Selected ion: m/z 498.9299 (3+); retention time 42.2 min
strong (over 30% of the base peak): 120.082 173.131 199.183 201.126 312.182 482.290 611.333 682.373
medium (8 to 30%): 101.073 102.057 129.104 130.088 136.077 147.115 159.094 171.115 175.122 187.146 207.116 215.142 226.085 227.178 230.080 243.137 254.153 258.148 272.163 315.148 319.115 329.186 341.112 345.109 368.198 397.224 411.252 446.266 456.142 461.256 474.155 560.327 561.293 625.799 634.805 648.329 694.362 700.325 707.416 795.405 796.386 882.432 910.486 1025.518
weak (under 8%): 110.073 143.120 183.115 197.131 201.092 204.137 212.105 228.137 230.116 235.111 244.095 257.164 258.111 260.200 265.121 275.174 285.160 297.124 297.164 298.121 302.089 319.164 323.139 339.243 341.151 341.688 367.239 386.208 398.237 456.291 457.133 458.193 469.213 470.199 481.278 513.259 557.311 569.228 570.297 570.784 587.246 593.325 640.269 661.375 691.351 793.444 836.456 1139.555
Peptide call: LLENDDLAEAVHR, 0.99
PTMs: none
Precursor mass error: +13.7 ppm
Observed mass: 1493.768 Da
Stretches of unproven order: none
Ion assignments:
199.183	a2
682.373	y6
611.333	y5
482.290	y4
312.182	y2
175.122	y1
227.178	b2
795.405	b7-H2O
796.386	b7-NH3
411.252	y3
910.486	y8
625.799	y11-H2O^2+
102.057	Imm-E
1025.518	y9
634.805	y11^2+
345.109	internal NDD
700.325	b6
474.155	internal ENDD
297.164	y5-H2O^2+
110.073	Imm-H
1139.555	y10
691.351	y12^2+
593.325	y5-H2O
513.259	y9^2+
341.688	y6^2+
458.193	internal NDDL

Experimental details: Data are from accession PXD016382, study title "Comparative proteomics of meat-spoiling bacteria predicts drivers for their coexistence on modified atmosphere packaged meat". Experimental condition: material: bacterial cells; medium: meat simulation medium; time: exponential growth phase. Digestion was done with trypsin. The spectra come from Q Exactive HF-X, and fragmentation was by HCD.